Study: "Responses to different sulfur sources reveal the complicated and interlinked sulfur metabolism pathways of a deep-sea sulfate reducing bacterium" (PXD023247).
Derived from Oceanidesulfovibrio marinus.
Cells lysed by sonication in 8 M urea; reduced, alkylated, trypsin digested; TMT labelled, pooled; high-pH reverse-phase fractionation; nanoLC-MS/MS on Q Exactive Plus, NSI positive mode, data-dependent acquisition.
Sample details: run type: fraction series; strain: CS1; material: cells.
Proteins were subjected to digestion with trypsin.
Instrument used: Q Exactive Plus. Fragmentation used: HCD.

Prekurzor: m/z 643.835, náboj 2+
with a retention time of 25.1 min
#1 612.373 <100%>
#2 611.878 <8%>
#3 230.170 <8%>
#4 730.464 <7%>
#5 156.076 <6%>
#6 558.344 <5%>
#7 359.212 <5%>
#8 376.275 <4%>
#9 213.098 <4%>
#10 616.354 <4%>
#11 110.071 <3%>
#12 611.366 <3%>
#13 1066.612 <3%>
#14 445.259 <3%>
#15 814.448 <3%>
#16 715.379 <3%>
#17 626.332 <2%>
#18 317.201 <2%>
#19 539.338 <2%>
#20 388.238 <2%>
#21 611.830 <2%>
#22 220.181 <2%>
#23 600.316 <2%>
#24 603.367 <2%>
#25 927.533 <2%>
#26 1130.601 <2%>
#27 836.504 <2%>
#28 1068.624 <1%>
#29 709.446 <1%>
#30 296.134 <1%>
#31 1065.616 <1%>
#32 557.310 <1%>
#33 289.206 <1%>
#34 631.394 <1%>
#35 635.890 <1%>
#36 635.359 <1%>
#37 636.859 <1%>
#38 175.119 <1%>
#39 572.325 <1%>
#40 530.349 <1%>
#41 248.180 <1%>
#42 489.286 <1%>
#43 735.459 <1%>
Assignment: [TMT6plex]-ADEAVVLM[Oxidation]GH (confidence 0.75)
Annotated peaks:
#1 612.373 <100%> = unknown
#2 611.878 <8%> = unknown
#3 230.170 <8%> = whole tag
#4 730.464 <7%> = unknown
#5 156.076 <6%> = y1
#6 558.344 <5%> = unknown
#7 359.212 <5%> = unknown
#8 376.275 <4%> = unknown
#9 213.098 <4%> = y2
#10 616.354 <4%> = unknown
#11 110.071 <3%> = imm(H)
#12 611.366 <3%> = unknown
#13 1066.612 <3%> = unknown
#14 445.259 <3%> = unknown
#15 814.448 <3%> = b6
#16 715.379 <3%> = b5
#17 626.332 <2%> = unknown
#18 317.201 <2%> = unknown
#19 539.338 <2%> = unknown
#20 388.238 <2%> = a2
#21 611.830 <2%> = parent-CH4SO++
#22 220.181 <2%> = unknown
#23 600.316 <2%> = unknown
#24 603.367 <2%> = unknown
#25 927.533 <2%> = b7
#26 1130.601 <2%> = unknown
#27 836.504 <2%> = unknown
#28 1068.624 <1%> = unknown
#29 709.446 <1%> = unknown
#30 296.134 <1%> = y3-CH4SO
#31 1065.616 <1%> = unknown
#32 557.310 <1%> = unknown
#33 289.206 <1%> = unknown
#34 631.394 <1%> = unknown
#35 635.890 <1%> = unknown
#36 635.359 <1%> = unknown
#37 636.859 <1%> = unknown
#38 175.119 <1%> = unknown
#39 572.325 <1%> = unknown
#40 530.349 <1%> = unknown
#41 248.180 <1%> = unknown
#42 489.286 <1%> = unknown
#43 735.459 <1%> = unknown